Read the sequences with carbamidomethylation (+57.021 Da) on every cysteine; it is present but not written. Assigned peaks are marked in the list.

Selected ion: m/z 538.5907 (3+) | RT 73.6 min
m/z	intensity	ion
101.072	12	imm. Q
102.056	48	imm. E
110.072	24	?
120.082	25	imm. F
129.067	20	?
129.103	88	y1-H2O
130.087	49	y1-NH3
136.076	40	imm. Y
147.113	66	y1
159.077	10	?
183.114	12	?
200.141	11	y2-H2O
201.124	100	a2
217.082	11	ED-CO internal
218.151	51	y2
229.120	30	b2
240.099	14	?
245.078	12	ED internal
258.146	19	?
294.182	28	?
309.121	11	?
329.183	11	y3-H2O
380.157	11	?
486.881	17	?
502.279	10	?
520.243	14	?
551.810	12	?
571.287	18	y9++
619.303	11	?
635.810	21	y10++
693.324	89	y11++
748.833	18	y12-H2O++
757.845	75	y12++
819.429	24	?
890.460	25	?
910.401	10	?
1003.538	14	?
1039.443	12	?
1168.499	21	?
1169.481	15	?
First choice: VEDEYRAFQEEAK (near certain)
Modifications: none
Elemental formula: C70H104N18O26
Monoisotopic mass: 1612.7369 Da
Precursor error: +8.3 ppm
Matched intensity: 70%
From protein: Cytospin-A (SPECC1L, Q69YQ0)
Residues: 647-659
Organism: Homo sapiens
Neutral mass: 1612.750 Da

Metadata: organism=Homo sapiens. Conditions of this sample: method: Q Exactive, LC-MS/MS. Proteins were subjected to digestion with trypsin. Which fragmentation method? HCD.